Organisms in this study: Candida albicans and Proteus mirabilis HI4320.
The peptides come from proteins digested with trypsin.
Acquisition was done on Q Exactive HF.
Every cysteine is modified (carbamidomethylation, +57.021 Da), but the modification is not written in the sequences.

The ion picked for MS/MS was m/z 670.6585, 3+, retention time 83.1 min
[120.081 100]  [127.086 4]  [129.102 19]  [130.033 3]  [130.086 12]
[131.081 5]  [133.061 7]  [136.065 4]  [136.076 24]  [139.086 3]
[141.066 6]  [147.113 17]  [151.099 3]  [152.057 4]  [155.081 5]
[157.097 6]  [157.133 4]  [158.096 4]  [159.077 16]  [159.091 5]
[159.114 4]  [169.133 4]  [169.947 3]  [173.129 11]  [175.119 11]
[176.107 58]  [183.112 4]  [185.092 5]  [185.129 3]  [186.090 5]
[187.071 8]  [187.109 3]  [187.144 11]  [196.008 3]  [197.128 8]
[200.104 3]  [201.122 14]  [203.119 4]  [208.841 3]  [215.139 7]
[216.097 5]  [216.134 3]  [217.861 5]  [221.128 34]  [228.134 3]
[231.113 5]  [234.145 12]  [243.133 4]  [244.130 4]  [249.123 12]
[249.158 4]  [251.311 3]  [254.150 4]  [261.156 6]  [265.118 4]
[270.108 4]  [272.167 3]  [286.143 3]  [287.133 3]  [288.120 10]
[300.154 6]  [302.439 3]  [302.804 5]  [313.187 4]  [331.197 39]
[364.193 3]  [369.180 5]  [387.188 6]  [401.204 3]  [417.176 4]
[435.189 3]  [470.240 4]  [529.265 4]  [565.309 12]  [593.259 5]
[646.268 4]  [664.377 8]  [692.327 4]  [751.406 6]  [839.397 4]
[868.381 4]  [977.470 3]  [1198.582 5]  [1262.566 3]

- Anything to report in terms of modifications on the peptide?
  Yes, the peptide is modified: oxidation on M14.

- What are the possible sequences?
  FTGEISLTGQHFVM(+15.99)DPSK (0.99)

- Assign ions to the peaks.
  147.11 y1
234.15 y2
331.20 y3
593.26 y5
692.33 y6
839.40 y7
249.12 b2
435.19 b4
129.10 y1-H2O
130.09 y1-NH3
216.13 y2-H2O
313.19 y3-H2O
157.10 y3-H2O^2
529.27 y5-CH4SO
1198.58 y11-CH4SO
231.11 b2-H2O
417.18 b4-H2O
221.13 a2
270.11 int. TGE-H2O
287.13 int. TGQ
288.12 int. TGE
300.15 int. GEI
387.19 int. GEIS
401.20 int. TGEI
120.08 F immonium

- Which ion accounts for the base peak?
  The m/z 120.081 peak is F immonium, meaning the immonium ion of phenylalanine.

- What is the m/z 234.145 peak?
  m/z 234.145 corresponds to y2, i.e. the last 2 residues (SK), charge 1+.

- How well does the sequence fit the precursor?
  The theoretical m/z is 670.6594, which gives an error of -1.4 ppm.